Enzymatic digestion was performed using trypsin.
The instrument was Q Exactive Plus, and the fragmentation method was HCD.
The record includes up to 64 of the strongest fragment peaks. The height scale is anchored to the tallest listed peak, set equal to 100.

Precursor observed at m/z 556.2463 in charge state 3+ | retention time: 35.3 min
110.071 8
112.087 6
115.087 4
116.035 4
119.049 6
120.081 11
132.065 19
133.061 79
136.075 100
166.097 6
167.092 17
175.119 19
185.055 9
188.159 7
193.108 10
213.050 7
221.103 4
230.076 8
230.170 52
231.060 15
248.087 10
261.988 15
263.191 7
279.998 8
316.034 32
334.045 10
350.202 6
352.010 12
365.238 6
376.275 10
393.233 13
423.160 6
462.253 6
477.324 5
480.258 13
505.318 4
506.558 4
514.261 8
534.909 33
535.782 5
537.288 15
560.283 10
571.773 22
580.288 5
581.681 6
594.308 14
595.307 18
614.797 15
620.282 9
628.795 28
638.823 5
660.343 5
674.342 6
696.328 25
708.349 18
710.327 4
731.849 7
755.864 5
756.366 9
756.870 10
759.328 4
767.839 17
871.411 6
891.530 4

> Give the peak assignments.
y1 +N (133.061) | y2 +D (248.087) | b1 +[+229.1629]-Y (393.233) | b3 +SG (537.288) | b4 +G (594.308) | b5 +N (708.349) | b6 +Y (871.411) | b7(2+) +R (514.261) | b8(2+) +D (571.773) | b9(2+) +N (628.795) | b10(2+) +Y (710.327) | b11(2+) +D (767.839) | y1-17 (116.035) | y2-18 (230.076) | y2-17 (231.060) | b2-18 (462.253) | b9-17(2+) (620.282) | b11-17(2+) (759.328) | a1 (365.238) | Imm-R-17 (112.087) | Imm-Y (136.075) | intact tag (230.170)

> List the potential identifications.
1) [+229.1629]-YSGGNYRDNYDN	0.99

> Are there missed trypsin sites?
After R7; 1 in total.

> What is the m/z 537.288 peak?
m/z 537.288: b3, the first 3 residues (YSG), charge 1+.